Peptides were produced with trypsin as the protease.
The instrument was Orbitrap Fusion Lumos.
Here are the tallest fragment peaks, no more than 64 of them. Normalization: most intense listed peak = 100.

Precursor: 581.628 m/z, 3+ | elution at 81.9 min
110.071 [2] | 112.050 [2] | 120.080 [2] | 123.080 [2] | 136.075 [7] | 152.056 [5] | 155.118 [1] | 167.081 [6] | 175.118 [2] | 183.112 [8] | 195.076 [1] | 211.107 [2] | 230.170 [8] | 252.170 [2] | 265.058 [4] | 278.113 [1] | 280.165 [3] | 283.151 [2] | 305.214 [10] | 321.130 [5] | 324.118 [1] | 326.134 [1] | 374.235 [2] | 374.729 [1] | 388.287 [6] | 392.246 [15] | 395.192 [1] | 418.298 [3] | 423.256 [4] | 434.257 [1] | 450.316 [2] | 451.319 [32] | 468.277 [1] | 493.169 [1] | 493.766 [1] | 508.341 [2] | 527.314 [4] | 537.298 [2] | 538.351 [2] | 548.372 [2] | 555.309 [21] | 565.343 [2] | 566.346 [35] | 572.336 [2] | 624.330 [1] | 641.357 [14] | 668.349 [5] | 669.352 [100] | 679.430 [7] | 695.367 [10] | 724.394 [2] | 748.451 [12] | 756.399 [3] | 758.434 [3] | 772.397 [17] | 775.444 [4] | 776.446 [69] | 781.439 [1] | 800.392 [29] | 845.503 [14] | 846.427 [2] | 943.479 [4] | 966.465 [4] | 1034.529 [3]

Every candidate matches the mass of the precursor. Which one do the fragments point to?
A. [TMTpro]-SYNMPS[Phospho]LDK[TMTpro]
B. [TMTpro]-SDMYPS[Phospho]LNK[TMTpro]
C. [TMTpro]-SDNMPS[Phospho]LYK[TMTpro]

A
Matching the b and y ions to the spectrum gives 9 for A, 2 for B and 2 for C.

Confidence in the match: 0.99
Fragment matches:
136.075  Imm-Y
265.058  internal PS[Phospho]
278.113  internal YN
305.214  tag ion
374.729  y4-H3PO4 2+
392.246  b1
423.256  y5-H3PO4 2+
451.319  y1
493.169  internal PS[Phospho]LD
527.314  a2
537.298  b2-H2O
555.309  b2
566.346  y2
641.357  a3
669.352  b3
679.430  y3
748.451  y4-H3PO4
772.397  a4
800.392  b4
845.503  y5-H3PO4
846.427  y4
943.479  y5
966.465  b6-H3PO4